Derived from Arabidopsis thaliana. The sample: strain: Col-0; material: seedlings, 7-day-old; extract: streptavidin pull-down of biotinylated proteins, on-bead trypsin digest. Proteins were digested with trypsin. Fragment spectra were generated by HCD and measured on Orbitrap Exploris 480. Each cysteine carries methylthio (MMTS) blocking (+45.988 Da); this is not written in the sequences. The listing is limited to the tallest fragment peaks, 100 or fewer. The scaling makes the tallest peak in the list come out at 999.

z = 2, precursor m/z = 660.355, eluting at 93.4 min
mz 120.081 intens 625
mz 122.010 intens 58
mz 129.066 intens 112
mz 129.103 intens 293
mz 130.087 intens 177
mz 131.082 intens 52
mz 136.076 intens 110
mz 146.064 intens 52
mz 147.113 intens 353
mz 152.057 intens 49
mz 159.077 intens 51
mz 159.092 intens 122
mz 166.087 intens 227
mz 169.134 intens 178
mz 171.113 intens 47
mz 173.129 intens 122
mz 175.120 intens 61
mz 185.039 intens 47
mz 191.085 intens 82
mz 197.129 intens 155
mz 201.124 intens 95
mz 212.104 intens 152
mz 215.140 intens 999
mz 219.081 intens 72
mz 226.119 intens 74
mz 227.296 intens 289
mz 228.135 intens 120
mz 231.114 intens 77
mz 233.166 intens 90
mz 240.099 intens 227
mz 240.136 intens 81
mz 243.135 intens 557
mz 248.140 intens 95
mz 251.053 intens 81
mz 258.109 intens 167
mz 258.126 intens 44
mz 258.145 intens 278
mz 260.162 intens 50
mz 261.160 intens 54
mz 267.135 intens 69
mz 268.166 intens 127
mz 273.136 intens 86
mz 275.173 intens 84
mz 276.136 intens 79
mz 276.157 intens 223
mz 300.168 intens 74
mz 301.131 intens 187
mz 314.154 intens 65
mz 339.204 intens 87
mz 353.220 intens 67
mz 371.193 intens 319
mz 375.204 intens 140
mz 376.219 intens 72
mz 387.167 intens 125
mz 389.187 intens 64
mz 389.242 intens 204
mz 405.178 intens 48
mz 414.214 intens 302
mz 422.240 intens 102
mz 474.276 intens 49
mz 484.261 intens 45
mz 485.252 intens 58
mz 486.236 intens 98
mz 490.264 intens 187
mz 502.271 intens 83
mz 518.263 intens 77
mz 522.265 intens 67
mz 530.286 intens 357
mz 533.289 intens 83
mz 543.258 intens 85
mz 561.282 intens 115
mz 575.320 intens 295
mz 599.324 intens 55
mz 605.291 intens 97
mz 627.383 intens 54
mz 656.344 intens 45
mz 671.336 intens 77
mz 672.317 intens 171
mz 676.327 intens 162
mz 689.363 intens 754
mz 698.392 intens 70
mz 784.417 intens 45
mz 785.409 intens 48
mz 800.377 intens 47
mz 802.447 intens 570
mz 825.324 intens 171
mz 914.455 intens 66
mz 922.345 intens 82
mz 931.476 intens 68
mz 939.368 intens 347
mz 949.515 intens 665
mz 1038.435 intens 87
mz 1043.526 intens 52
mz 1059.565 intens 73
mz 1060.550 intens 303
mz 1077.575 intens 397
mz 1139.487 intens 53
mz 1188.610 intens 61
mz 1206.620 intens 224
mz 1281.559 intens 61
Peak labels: 147.113 = y1 | 276.157 = y2 | 389.242 = y3 | 575.320 = y4 | 689.363 = y5 | 802.447 = y6 | 949.515 = y7 | 1077.575 = y8 | 1206.620 = y9 | 243.135 = b2 | 371.193 = b3 | 518.263 = b4 | 931.476 = b7 | 129.103 = y1-H2O | 130.087 = y1-NH3 | 258.145 = y2-H2O | 1059.565 = y8-H2O | 1060.550 = y8-NH3 | 530.286 = y8-H2O 2+ | 1188.610 = y9-H2O | 215.140 = a2 | 490.264 = a4 | 228.135 = internal IN | 233.166 = internal FI-CO | 240.099 = internal EQ-H2O | 248.140 = internal QF-CO | 258.109 = internal EQ | 261.160 = internal FI | 273.136 = internal NW-CO | 276.136 = internal QF | 301.131 = internal NW | 375.204 = internal FIN | 387.167 = internal EQF-H2O | 405.178 = internal EQF | 414.214 = internal INW | 543.258 = internal NWIE | 561.282 = internal FINW | 120.081 = imm. F | 159.092 = imm. W
What it could be:
1. IEQFINWIEK: 0.99
Modifications: none; Theoretical neutral mass: 1318.6921 Da; Bond coverage: 9 of 9; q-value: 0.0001; Precursor neutral mass: 1318.695 Da; Residues whose order the peaks leave open: none